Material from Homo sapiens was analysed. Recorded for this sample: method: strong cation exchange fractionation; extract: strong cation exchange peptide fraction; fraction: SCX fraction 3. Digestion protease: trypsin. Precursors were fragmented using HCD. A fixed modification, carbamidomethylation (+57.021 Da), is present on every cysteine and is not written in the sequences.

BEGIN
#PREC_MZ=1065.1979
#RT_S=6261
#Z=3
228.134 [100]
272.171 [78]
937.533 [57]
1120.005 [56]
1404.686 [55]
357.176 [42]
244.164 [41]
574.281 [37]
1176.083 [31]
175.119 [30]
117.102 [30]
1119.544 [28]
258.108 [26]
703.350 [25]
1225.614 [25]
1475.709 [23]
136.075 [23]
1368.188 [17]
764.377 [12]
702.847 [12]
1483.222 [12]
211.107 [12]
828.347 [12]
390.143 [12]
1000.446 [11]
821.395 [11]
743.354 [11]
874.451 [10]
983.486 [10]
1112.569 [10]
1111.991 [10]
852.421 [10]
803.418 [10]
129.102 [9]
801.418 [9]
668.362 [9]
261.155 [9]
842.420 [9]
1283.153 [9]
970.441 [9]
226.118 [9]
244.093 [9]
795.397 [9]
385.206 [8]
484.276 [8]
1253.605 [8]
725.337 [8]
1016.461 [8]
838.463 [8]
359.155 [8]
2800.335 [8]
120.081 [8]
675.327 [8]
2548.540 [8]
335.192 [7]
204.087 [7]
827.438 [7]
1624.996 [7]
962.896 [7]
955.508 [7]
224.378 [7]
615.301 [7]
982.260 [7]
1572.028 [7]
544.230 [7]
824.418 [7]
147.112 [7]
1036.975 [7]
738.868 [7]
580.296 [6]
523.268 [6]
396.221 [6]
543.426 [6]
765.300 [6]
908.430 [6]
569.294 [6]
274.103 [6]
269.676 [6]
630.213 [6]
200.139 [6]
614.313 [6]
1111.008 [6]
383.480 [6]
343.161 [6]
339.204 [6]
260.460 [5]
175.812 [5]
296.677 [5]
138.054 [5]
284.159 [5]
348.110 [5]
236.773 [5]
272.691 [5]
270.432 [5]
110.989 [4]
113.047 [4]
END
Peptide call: VQETGDIVISNAYVDLAPTSGTSAKTPSEGGK as its M+1 isotope
Certainty: 90%
Modified residues: none
Calculated mass: 3191.5834 Da
Organism: Homo sapiens
Measured neutral mass: 3192.572 Da (M+1 peak)
Fragment annotation: 129.102 -> y1-18, 136.075 -> imm Y, 147.112 -> y1, 200.139 -> a2, 211.107 -> b2-17, 228.134 -> b2, 244.093 -> internal EGG, 258.108 -> internal QE, 261.155 -> y3, 274.103 -> internal TGD, 343.161 -> internal PTSG, 357.176 -> b3, 359.155 -> internal QET, 385.206 -> internal GDIV, 574.281 -> y6, 675.327 -> y7, 702.847 -> y15^2, 703.350 -> y15^2 13C, 725.337 -> b7-18, 743.354 -> b7, 803.418 -> y8, 824.418 -> b8-18, 842.420 -> b8, 852.421 -> y18^2, 874.451 -> y9, 955.508 -> b9, 983.486 -> y20^2, 1119.544 -> y12, 1176.083 -> y24^2, 1225.614 -> y25^2, 1368.188 -> y28^2, 1404.686 -> y15, 1475.709 -> y16, 1483.222 -> y30^2